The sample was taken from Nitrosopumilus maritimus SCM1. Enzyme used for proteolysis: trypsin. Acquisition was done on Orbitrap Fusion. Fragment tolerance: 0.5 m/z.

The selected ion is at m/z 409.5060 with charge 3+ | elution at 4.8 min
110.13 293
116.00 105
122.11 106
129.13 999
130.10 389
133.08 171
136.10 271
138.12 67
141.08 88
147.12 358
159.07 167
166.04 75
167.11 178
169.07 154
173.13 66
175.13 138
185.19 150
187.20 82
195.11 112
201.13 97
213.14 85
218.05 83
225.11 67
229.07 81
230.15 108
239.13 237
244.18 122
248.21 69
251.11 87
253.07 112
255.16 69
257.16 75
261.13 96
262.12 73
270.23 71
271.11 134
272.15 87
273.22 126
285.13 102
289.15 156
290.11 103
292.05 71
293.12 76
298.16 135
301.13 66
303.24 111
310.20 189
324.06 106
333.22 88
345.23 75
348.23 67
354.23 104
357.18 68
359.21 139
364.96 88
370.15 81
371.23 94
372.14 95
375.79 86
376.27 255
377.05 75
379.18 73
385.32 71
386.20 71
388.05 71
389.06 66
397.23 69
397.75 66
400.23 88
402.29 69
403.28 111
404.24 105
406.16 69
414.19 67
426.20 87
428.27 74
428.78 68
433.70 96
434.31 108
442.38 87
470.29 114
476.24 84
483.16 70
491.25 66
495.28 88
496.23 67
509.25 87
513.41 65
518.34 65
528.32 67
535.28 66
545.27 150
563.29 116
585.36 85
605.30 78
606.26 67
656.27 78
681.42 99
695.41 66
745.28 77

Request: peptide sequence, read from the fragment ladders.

From precursor m/z 409.5060 and charge 3+, the neutral mass comes to 1225.496 Da.

Here is the y series, read from the C-terminus and starting from water plus a proton (19.018):
y1 147.12: +128.10 = K/Q
y2 333.22: +186.10 = W
y3 470.29: +137.07 = H
y4 585.36: +115.07 = D
y5 745.28: +159.92 = C(+57.02)
End of the y ladder to MH+: 481.22 = a stretch of undetermined residues

The b series goes from the N-terminus, and its starting value is a proton (1.007):
b2 239.13: +238.12 = a gap that may be H + T (this step gives no order)
b3 354.23: +115.10 = D

b 354.23 plus y 745.28 differs from the neutral mass plus two protons by 128.00 = K/Q

Partial sequence: [238.12]D(K/Q)C[Carbamidomethyl]DHW(K/Q).

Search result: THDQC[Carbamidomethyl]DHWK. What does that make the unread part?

238.12 = TH (calculated 238.107)
Calculated mass 1225.493 Da; observed 1225.496 Da.

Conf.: 99%
Labelled peaks: 147.12: y1, 333.22: y2, 470.29: y3, 585.36: y4, 745.28: y5, 563.29: y8^2, 239.13: b2, 354.23: b3, 379.18: b6^2, 129.13: y1-18, 110.13: imm H, 159.07: imm W